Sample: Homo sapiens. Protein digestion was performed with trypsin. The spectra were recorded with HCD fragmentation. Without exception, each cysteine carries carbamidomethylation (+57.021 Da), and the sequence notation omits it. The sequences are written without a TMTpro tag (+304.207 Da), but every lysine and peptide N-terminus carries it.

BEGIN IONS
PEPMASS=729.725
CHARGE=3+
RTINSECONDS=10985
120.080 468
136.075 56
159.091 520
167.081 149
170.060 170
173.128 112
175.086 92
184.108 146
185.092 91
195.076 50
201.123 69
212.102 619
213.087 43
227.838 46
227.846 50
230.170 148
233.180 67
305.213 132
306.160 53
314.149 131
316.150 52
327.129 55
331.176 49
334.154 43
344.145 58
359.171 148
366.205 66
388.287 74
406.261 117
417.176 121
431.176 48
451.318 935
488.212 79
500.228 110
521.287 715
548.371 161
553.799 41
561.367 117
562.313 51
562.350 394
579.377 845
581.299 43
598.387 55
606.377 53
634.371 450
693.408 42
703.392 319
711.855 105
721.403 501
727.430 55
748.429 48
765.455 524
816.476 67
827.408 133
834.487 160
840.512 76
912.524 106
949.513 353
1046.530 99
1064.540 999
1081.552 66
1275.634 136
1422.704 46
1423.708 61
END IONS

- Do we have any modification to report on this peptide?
  The answer is no.

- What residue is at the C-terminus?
  Lysine, symbol K.

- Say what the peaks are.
    451.318 y1 +K
  579.377 y2 +Q
  765.455 y3 +W
  912.524 y4 +F
  562.313 y6²⁺ +PN
  406.261 b1 +T
  521.287 b2 +D
  634.371 b3 +I
  721.403 b4 +S
  834.487 b5 +L
  949.513 b6 +D
  1064.540 b7 +D
  1275.634 b9 +PN
  1422.704 b10 +F
  561.367 y2-H2O
  562.350 y2-NH3
  748.429 y3-NH3
  553.799 y6-NH3²⁺
  703.392 b4-H2O
  816.476 b5-H2O
  1046.530 b7-H2O
  606.377 a3
  693.408 a4
  173.128 IS-CO internal
  184.108 PN-CO internal
  185.092 DP-CO internal
  201.123 IS internal
  212.102 PN internal
  213.087 DP internal
  306.160 FW-CO internal
  316.150 DIS internal
  327.129 DPN internal
  334.154 FW internal
  344.145 LDD internal
  359.171 PNF internal
  431.176 SLDD internal
  120.080 immonium F
  159.091 immonium W
  305.213 whole tag
  1423.708 b10+i

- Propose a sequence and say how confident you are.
  TDISLDDPNFWQK - secure, 99%

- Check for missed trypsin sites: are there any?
  None were missed.

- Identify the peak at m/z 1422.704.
  The peak at m/z 1422.704 is b10: the first 10 residues (TDISLDDPNF), charge 1+.

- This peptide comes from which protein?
  Chromodomain-helicase-DNA-binding protein 6 (CHD6, Q8TD26), residues 1013 to 1025 (not unique: other genes encoding it, 3).